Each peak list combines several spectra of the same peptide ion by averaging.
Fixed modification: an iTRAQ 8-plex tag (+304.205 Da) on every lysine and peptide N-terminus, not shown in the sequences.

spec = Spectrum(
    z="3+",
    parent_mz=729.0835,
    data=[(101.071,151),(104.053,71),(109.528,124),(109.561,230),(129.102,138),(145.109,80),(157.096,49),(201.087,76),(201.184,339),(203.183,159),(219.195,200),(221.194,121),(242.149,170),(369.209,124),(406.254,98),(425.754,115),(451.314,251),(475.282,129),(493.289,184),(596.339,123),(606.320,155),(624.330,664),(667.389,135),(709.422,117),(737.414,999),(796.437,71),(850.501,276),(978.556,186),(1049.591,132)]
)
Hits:
1. TSMLLQALGVAESEK | confident
PTMs: only the fixed ones
Elemental formula: C81[13C]14H165N23[15N]2O30S
Cleavages seen: 10 of 14
From protein: Rubisco accumulation factor 1.2, chloroplastic (RAF1.2, Q9SR19)
Residues whose order the peaks leave open: L8-A11, S13-E14
Peaks accounted for: 101.071 immonium Q, 104.053 immonium M, 129.102 internal GV-CO, 157.096 internal GV, 201.087 internal AE, 242.149 internal LQ, 406.254 b1, 451.314 y1, 475.282 b2-H2O, 493.289 b2, 596.339 a3, 606.320 b3-H2O, 624.330 b3, 667.389 y3, 709.422 a4, 737.414 b4, 796.437 y4, 850.501 b5, 978.556 b6, 1049.591 b7

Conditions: Material from Arabidopsis thaliana was analysed. Fragment ions were generated by HCD.